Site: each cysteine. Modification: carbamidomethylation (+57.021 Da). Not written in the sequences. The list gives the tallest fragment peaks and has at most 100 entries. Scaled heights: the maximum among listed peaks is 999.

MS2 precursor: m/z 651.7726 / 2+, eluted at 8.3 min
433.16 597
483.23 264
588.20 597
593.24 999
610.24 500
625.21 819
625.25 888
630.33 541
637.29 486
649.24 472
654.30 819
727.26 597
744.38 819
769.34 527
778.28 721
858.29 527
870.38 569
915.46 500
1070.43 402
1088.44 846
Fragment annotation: 433.16 (b4); 637.29 (y5-17); 649.24 (b6); 654.30 (y5); 769.34 (y6); 778.28 (b7); 870.38 (y7)
Candidate peptides: {"TDDTTDEYSQK": "90%"}
Elemental formula: C52H79N13O26; Explained intensity: 34%; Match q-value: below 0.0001; Organism: Flavobacterium johnsoniae

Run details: The analysed material came from Flavobacterium johnsoniae. Experimental condition: medium: CYE medium. The protease used was trypsin. The instrument in this experiment was timsTOF Pro.